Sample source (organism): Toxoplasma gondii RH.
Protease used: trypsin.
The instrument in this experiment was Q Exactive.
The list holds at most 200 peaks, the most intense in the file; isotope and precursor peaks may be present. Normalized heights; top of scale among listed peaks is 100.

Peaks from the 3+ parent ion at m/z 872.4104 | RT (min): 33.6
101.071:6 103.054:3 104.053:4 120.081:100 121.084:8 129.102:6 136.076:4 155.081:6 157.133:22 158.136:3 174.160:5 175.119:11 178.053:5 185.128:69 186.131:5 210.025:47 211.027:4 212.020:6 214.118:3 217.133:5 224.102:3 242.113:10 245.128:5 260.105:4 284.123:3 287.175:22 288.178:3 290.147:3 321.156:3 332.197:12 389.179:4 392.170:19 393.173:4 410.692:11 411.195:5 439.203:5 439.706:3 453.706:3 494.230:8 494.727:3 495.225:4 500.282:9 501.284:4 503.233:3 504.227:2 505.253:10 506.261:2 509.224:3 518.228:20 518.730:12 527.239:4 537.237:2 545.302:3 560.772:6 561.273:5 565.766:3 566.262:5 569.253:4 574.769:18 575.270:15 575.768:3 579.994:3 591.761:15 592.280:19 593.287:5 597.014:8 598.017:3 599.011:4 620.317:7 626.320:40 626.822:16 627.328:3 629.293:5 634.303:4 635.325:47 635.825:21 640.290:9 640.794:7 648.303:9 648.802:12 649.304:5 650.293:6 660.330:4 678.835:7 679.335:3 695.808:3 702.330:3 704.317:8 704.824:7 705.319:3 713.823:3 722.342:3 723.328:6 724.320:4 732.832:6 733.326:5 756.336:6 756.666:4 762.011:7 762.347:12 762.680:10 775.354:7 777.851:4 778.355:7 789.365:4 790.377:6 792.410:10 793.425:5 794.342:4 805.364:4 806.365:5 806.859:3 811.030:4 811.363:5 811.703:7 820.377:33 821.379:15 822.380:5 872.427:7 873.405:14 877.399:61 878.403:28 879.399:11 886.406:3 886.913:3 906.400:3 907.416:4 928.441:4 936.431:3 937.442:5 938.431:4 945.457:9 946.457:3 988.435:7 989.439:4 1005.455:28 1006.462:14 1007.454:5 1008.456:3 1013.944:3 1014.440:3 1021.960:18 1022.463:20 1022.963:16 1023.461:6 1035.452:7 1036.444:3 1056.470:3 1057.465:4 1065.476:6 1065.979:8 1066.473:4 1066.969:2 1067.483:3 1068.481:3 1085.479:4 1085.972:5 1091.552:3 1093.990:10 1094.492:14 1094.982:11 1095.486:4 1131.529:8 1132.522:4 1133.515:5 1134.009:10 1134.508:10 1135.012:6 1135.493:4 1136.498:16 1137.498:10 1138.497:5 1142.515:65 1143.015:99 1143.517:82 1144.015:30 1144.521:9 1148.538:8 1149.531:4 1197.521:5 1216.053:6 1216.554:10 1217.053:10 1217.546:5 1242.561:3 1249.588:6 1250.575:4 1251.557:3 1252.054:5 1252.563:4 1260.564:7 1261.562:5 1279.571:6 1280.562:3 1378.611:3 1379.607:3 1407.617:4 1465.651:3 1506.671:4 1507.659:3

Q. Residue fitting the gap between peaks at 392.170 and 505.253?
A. Delta = 113.083; match: leucine or isoleucine (L/I) (residue mass 113.084).

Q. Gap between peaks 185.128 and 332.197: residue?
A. Between the peaks lies a gap of 147.069, matching phenylalanine (F), for which the residue mass is 147.068.

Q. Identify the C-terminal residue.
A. Arginine, written R.

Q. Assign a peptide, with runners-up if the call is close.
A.
* IAFPGSPSSHQQELMQGPMSIGC[+57.0215]R	0.99

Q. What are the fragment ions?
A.
120.081: imm(F)
1143.015: y21++ 13C
1143.517: y21++ 13C2
185.128: b2
1142.515: y21++
877.399: y8
820.377: y7
1144.015: y21++ 13C3
878.403: y8 13C
1005.455: y9
157.133: a2
1022.463: y18++ 13C
592.280: y5
392.170: y3
1021.960: y18++
1022.963: y18++ 13C2
1136.498: y10
821.379: y7 13C
1006.462: y9 13C
1094.492: y20++ 13C
332.197: b3
762.347: y21+++ 13C
175.119: y1
410.692: y7++
879.399: y8 13C2
1134.508: y21-NH3++ 13C
1217.053: y22++ 13C2
242.113: int(PGS)
1134.009: y21-NH3++
505.253: y4
1216.554: y22++ 13C
762.680: y21+++ 13C2
1137.498: y10 13C
1093.990: y20++
121.084: imm(F) 13C
1065.979: y19++ 13C
494.230: y9-H2O++
762.011: y21+++
811.703: y22+++ 13C2
988.435: y9-NH3
1249.588: y11
1065.476: y19++
723.328: y6
155.081: int(PG)
1135.012: y21-NH3++ 13C2
101.071: imm(Q)
1216.053: y22++
1023.461: y18++ 13C3
593.287: y5 13C
1133.515: y21-H2O++
217.133: int(FP-CO)
822.380: y7 13C2
811.363: y22+++ 13C
1217.546: y22++ 13C3
1252.054: y23++ 13C
245.128: int(FP)
1085.972: y20-NH3++ 13C
411.195: y7++ 13C
1138.497: y10 13C2
186.131: b2 13C
439.203: y8++
260.105: int(MQ)
1066.473: y19++ 13C2
989.439: y9-NH3 13C
104.053: imm(M)
1252.563: y23++ 13C2
495.225: y9-H2O++ 13C2
811.030: y22+++
1506.671: y13
393.173: y3 13C
1085.479: y20-NH3++
389.179: int(FPGS)
938.431: b18-NH3++
503.233: y9++
1056.470: y19-H2O++
1378.611: y12
439.706: y8++ 13C
224.102: int(PGS-H2O)
494.727: y9-H2O++ 13C
1251.557: y23++
886.913: y15++ 13C
1379.607: y12 13C
1242.561: y23-H2O++
886.406: y15++
158.136: a2 13C
537.237: int(PSSHQ)
1066.969: y19++ 13C3
506.261: y4 13C